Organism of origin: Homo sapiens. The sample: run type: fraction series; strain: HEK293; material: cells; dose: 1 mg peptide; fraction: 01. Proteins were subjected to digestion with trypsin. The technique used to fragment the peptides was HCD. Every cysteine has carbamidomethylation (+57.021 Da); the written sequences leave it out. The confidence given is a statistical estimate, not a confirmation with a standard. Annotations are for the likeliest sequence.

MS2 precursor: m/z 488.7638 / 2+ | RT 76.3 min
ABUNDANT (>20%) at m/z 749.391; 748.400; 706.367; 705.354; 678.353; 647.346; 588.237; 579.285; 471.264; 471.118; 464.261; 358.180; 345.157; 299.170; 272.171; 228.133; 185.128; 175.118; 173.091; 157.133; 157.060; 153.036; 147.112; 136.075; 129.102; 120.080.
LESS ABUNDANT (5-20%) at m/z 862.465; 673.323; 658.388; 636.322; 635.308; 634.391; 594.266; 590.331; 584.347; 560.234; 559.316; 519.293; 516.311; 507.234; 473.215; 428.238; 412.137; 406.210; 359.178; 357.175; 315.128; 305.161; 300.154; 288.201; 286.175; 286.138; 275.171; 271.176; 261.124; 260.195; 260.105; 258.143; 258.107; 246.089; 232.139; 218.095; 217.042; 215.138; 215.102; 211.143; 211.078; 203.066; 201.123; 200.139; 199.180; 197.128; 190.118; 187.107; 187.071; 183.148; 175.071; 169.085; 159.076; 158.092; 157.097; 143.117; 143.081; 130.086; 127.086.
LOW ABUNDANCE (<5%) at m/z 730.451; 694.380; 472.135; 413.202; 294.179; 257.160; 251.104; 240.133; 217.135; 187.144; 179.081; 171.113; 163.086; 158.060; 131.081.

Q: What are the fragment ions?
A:
175.12,y1+
464.26,y4+
579.29,y5+
678.35,y6+
749.39,y7+
862.47,y8+
228.13,b2+
299.17,b3+
158.09,y1-NH3+
305.16,y2-NH3+
200.14,a2+
271.18,a3+
258.11,internal-DAA
286.14,internal-AVD
357.18,internal-AVDA
120.08,Imm-F

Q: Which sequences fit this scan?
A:
  (+43.01)-ALAVDAAFR, near certain, 99%

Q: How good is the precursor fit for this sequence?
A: The calculated value is m/z 488.7642, and the resulting error is -0.7 ppm.